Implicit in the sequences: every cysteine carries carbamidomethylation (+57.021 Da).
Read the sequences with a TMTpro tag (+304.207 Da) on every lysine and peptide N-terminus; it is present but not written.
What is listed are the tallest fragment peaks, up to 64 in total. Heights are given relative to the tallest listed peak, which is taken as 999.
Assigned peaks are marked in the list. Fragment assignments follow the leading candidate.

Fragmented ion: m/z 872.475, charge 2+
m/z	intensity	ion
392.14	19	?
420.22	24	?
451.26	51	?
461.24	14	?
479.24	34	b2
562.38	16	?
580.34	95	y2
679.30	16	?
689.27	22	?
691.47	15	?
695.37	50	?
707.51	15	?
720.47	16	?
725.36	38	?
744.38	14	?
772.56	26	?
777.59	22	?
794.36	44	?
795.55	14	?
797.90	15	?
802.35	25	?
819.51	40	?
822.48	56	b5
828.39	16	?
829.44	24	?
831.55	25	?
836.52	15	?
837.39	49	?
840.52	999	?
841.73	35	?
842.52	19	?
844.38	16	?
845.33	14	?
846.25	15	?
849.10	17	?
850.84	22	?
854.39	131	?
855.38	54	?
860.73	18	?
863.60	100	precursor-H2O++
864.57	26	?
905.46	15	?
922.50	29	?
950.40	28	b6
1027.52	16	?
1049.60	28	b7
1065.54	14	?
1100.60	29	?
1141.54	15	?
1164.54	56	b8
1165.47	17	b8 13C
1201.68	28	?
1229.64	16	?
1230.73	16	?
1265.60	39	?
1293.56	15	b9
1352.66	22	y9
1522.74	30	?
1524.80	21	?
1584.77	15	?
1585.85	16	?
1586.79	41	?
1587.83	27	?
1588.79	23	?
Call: SSPM(+15.99)VQVDEK - 99%
PTMs: oxidation on M4 | Monoisotopic mass: 1742.9370 Da | Bonds covered: 7 of 9 | Protein: La-related protein 4 (LARP4, Q71RC2) | Location: 179-188

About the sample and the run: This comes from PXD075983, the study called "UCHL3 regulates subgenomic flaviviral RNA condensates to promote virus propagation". Origin (species): Homo sapiens. Peptides were produced with trypsin as the protease. The measurements used Q Exactive HF as the mass spectrometer and CID for fragmentation. MS2 resolution: low (0.5 m/z tolerance).